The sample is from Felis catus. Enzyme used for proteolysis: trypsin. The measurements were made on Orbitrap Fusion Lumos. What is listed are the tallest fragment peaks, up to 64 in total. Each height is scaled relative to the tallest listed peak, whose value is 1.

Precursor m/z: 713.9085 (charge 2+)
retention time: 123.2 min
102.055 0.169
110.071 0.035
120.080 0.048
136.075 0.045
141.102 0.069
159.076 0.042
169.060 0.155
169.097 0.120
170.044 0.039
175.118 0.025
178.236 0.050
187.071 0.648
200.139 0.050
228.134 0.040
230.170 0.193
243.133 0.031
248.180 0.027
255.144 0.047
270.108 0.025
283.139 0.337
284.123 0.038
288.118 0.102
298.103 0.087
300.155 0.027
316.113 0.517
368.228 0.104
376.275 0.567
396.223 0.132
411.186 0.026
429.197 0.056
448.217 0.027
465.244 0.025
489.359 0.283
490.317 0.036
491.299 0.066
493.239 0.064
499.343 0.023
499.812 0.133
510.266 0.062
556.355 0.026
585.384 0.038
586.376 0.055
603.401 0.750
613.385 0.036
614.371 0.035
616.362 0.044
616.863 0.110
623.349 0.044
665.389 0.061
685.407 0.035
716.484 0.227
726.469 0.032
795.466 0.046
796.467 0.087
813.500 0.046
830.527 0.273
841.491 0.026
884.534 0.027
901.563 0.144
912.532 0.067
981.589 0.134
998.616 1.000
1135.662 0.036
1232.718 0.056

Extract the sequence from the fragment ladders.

In neutral form, the 2+ precursor at m/z 713.9085 has a mass of 1425.802 Da.

y ions: C-terminus first, starting mass water plus a proton (19.018):
y1 376.275: +357.257 = K(+229.16)
y2 489.359: +113.084 = L/I
y3 603.401: +114.042 = N
y4 716.484: +113.083 = L/I
y5 830.527: +114.043 = N
y6 901.563: +71.036 = A
y7 998.616: +97.053 = P
Delta (MH+ - last y): 428.19 = a gap (residues unknown)

The b ions, taken from the N-terminus, build up from a proton (1.007):
b(n) 187.071: +186.064 = a gap that could be W, or A + D, or E + G
b(n) 316.113: +129.042 = E
b(n) 429.197: +113.084 = L/I

What the steps support is <186.064>ELPANLNLK[+229.1629]; they leave the rest open. Read L as L or I.

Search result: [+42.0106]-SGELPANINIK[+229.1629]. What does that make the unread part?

186.064: [+42.0106]-SG, 186.064 by calculation
The whole peptide comes to 1425.803 Da, against 1425.802 measured.

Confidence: 0.99
Matched peaks: y1 376.28 | y2 489.36 | y3 603.40 | y4 716.48 | y5 830.53 | y6 901.56 | y7 998.62 | y7 2+ 499.81 | y8 2+ 556.36 | b2 187.07 | b3 316.11 | b4 429.20 | y3-NH3 586.38 | y5-NH3 813.50 | y6-NH3 884.53 | y7-NH3 981.59 | y7-NH3 2+ 491.30 | b2-H2O 169.06 | b3-H2O 298.10 | b4-H2O 411.19 | a1 102.06 | a2 159.08 | a3 288.12 | internal-PA-CO 141.10 | internal-PA 169.10 | internal-NI-CO 200.14 | internal-NI 228.13 | internal-EL 243.13 | internal-PAN 283.14 | internal-GEL 300.16 | internal-LPAN 396.22 | internal-PANIN 510.27 | internal-PANINI 623.35 | intact tag 230.17